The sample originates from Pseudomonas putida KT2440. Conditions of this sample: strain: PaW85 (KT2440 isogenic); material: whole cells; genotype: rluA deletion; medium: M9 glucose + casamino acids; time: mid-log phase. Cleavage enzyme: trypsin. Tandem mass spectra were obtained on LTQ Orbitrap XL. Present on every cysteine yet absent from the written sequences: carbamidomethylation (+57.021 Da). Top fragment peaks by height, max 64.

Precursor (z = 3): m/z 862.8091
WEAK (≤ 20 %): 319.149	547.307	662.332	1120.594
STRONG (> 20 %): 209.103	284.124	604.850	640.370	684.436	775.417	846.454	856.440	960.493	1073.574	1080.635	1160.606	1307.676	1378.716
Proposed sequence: AKGSLKVPADIQAFSLNALDVEATK
Confidence: very likely, 90%
Mods: none
Elemental formula: C115H192N30O37
Precursor error: -0.4 ppm
Share of listed intensity explained: 85%
Bond coverage: 11 of 24
Fragment ions: y5 547.31, y6 662.33, y7 775.42, y8 846.45, y9 960.49, y10 1073.57, y11 1160.61, y12 1307.68, y13 1378.72, b7 684.44, b11 1080.64, b12++ 604.85, b13++ 640.37, internal-PAD 284.12